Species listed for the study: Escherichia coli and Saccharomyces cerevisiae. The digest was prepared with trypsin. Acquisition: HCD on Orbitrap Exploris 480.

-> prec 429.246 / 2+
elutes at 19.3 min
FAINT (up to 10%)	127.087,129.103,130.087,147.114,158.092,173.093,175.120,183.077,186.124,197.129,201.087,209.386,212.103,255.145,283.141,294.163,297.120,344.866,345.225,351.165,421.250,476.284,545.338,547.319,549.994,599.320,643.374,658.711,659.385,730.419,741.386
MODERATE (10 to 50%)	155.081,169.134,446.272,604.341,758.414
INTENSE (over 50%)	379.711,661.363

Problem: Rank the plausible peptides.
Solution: VPGGASLTR
Confidence: very high, 99%
Alternatives: none close

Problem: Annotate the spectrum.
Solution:
379.711,y8^2+
661.363,y7
758.414,y8
604.341,y6
155.081,internal PG
169.134,a2
476.284,y4
175.120,y1
197.129,b2
283.141,internal PGGA
127.087,internal PG-CO
212.103,internal PGG
547.319,y5
741.386,y8-NH3
158.092,y1-NH3
294.163,y6-NH3^2+

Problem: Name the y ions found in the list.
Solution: y1, y4, y5, y6, y7 and y8.